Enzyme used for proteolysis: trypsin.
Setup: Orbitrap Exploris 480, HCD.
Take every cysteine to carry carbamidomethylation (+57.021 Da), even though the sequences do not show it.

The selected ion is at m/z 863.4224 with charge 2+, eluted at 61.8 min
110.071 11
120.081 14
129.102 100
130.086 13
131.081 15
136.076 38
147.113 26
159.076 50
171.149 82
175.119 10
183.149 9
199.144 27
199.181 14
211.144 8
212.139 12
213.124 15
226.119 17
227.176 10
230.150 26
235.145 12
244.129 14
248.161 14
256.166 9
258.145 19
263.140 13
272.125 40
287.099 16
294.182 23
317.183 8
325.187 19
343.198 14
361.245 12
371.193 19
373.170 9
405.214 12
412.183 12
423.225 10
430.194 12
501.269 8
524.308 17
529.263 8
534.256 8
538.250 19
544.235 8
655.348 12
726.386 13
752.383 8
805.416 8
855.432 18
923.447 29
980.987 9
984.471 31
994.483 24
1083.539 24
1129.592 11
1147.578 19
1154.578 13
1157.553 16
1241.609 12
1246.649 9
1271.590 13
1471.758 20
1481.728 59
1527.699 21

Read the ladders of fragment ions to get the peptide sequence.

The precursor is at m/z 863.4224, its charge is 2+, and its neutral mass is 1724.830 Da.

y ladder (C-terminus first), start = water + proton (19.018):
y1 147.113: +128.095 = K
y2 248.161: +101.048 = T
y3 361.245: +113.084 = L/I
y4 524.308: +163.063 = Y
y5 655.348: +131.040 = M
y6 726.386: +71.038 = A
y7 855.432: +129.046 = E
y8 984.471: +129.039 = E
y9 1083.539: +99.068 = V
y10 1154.578: +71.039 = A
y11 1241.609: +87.031 = S
y(n) 1527.699: +286.090 = a gap (residues unknown)
Subtract the last y ion from the whole peptide (MH+): 198.14 = possibly V + V

b-ion ladder, read starting at the N-terminus, from a single proton (1.007):
b2 199.144: +198.137 = possibly V + V
b3 256.166: +57.022 = G

Across the two ladders, b 256.166 to the complement of y 1241.609: 229.07 = a gap (could be D + N, in either order)

That gives [gap 198.137]G[gap 229.07]SAVEEAMYLTK; these steps do not settle the rest. Leu and Ile weigh the same, so both are written L.

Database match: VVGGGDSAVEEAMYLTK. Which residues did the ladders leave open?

The gap of 198.137 is VV, calculated 198.137.
The gap of 229.07 is GGD, calculated 229.070.
The peptide's calculated mass is 1724.829 Da.

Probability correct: 0.99
Identified fragments:
y1-H2O	129.10
y1-NH3	130.09
Y immonium	136.08
y1	147.11
a2	171.15
b2	199.14
y2-H2O	230.15
y2	248.16
b3	256.17
internal SAV	258.15
internal GGGD	287.10
y3	361.25
internal DSAV	373.17
y4	524.31
y5	655.35
y6	726.39
y7	855.43
y8	984.47
y9	1083.54
y10	1154.58
y11	1241.61
y15	1527.70